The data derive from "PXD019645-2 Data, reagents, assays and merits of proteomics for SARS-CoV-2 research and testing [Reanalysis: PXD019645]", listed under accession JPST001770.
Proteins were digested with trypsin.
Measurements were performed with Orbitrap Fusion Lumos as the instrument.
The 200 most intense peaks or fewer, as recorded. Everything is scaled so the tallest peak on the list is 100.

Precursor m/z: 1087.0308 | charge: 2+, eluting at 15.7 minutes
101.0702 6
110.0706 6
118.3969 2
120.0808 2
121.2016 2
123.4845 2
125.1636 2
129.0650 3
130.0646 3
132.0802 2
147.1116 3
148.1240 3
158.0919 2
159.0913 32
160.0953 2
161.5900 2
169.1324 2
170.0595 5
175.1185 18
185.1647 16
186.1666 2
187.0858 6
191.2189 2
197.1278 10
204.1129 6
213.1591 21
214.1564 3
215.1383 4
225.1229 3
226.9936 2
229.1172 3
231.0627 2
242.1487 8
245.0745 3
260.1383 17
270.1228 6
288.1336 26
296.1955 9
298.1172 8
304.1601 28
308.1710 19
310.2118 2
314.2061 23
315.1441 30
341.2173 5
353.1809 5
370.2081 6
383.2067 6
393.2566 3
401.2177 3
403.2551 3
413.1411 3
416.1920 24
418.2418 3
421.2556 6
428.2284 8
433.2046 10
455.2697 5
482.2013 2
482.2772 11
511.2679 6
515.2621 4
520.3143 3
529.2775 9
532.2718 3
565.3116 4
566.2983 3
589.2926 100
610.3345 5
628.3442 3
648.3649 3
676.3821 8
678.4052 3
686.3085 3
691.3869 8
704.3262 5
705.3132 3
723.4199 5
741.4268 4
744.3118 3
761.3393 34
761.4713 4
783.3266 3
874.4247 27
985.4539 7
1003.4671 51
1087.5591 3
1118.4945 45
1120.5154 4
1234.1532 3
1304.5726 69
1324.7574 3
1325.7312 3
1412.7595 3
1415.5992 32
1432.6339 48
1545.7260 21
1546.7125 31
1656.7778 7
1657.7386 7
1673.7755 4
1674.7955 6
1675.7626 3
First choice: VLTWQLQWDELGDGVEER [99%]
Theoretical neutral mass: 2172.0487 Da
Matched intensity: 77%
Cleavages seen: 16 of 17
Precursor neutral mass: 2172.047 Da
Residues whose order the peaks leave open: V1-L2
Fragment matches:
  589.2926 y5
  1304.5726 y11
  1003.4671 y9
  1432.6339 y12
  1118.4945 y10
  761.3393 y7
  159.0913 imm W
  1415.5992 y12-NH3
  315.1441 WQ internal
  304.1601 y2
  874.4247 y8
  288.1336 TW internal
  416.1920 TWQ internal
  314.2061 b3
  1545.7260 y13
  213.1591 b2
  175.1185 y1
  260.1383 TW-CO internal
  185.1647 a2
  482.2772 b4-H2O
  197.1278 LT-H2O internal
  433.2046 y3
  529.2775 LTWQ internal
  296.1955 b3-H2O
  242.1487 QL internal
  428.2284 WQL internal
  985.4539 y9-H2O
  270.1228 TW-H2O internal
  101.0702 imm Q
  370.2081 QLQ internal
  383.2067 LTW-H2O internal
  610.3345 b5-H2O
  704.3262 y6
  723.4199 b6-H2O
  1673.7755 y14
  741.4268 b6
  215.1383 LT internal
  744.3118 y7-NH3
  628.3442 b5
  532.2718 y4
  245.0745 DE internal
  214.1564 QL-CO internal
  401.2177 LTW internal
  686.3085 y6-H2O
  229.1172 VE internal
  158.0919 y1-NH3
  186.1666 a2 13C
  160.0953 imm W 13C